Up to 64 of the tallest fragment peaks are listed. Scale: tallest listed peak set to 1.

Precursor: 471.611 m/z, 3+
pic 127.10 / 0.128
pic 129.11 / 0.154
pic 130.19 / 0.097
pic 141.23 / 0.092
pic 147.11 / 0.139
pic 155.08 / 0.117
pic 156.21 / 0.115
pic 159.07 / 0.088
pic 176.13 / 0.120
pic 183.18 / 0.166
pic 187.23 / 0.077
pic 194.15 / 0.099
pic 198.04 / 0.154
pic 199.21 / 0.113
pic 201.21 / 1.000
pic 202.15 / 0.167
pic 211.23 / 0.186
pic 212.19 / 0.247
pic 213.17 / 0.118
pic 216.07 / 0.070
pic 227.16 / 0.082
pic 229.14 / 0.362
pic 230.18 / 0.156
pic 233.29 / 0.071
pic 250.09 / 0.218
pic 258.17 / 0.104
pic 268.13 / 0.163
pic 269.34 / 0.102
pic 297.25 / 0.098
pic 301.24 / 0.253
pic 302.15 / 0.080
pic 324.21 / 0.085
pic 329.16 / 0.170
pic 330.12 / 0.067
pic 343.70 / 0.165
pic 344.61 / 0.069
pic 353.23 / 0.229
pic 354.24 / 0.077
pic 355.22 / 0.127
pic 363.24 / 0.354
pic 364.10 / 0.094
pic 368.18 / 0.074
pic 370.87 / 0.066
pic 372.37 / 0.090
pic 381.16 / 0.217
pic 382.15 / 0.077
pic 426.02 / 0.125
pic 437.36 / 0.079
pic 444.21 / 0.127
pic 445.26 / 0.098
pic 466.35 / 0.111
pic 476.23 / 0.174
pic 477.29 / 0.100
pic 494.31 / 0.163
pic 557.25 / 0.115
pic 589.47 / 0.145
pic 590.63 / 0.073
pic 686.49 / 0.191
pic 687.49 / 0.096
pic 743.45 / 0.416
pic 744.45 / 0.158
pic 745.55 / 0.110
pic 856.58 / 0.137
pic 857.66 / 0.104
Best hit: DIASGLIGPLIICK (prob. 0.99)
Modified residues: none
Elemental formula: C64H113N15O18S
Intensity explained: 45%
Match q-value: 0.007
Measured neutral mass: 1411.811 Da
What each peak is: 129.11 is y1-H2O; 147.11 is y1; 201.21 is a2; 229.14 is b2; 250.09 is y2; 343.70 is y6++; 355.22 is b8-H2O++; 363.24 is y3; 364.10 is y3 isotope; 372.37 is y7++; 444.21 is b5; 476.23 is y4; 557.25 is b6 or y11++; 589.47 is y5; 590.63 is y5 isotope; 686.49 is y6; 687.49 is y6 isotope; 743.45 is y7; 744.45 is y7 isotope; 856.58 is y8

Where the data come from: The material is from Homo sapiens. Sample conditions: material: cerebrospinal fluid; time: first demyelinating attack. Protein cleavage by trypsin. The experiment used Orbitrap Fusion as its mass spectrometer. Fragment m/z values are accurate only to about 0.5.